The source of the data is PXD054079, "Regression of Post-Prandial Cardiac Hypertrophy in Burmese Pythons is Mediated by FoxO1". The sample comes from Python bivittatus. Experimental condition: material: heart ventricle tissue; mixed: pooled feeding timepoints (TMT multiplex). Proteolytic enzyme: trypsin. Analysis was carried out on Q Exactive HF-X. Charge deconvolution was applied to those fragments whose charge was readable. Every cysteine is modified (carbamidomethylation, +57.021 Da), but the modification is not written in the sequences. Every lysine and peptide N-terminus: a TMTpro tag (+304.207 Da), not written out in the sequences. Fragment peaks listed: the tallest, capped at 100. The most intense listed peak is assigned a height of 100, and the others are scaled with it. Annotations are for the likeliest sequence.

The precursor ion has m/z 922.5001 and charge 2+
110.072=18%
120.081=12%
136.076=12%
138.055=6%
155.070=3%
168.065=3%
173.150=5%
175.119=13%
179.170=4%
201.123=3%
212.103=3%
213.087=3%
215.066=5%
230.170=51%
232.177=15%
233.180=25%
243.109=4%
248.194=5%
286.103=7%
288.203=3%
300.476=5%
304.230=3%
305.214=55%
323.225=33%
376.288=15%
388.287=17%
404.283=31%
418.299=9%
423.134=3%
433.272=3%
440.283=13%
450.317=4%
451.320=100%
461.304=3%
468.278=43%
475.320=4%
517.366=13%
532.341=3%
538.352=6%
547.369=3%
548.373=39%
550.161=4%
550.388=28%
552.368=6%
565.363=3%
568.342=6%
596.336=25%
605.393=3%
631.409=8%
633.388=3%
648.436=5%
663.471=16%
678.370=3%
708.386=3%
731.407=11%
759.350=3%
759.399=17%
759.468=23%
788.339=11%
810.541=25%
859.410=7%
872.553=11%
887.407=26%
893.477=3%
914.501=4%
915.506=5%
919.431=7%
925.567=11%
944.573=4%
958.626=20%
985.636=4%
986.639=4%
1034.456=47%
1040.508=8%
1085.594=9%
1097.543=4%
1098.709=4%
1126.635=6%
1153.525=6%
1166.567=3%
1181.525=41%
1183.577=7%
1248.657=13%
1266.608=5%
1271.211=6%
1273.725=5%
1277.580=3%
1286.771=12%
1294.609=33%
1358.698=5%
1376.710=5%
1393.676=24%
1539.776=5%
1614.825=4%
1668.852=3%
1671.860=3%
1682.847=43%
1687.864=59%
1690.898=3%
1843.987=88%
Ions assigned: 451.320 [y1], 550.388 [y2], 663.471 [y3], 810.541 [y4], 925.567 [y5], 1085.594 [y6], 1248.657 [y7], 1376.710 [y8], 468.278 [b1], 596.336 [b2], 759.399 [b3], 919.431 [b4], 1034.456 [b5], 1181.525 [b6], 1294.609 [b7], 1393.676 [b8], 1358.698 [y8-H2O], 1277.580 [b7-NH3], 440.283 [a1], 568.342 [a2], 731.407 [a3], 1153.525 [a6], 1266.608 [a7], 1843.987 [prec], 423.134 [internal-CDF], 120.081 [immonium F], 136.076 [immonium Y], 305.214 [whole tag]
Suggested sequence: YQYCDFLVK, probability 0.99
Formula: C74[13C]14H132N14[15N]4O22S
Error: +1.1 ppm
Intensity explained: 48%
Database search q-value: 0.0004
Observed mass: 1842.986 Da
Order not shown by the fragments: none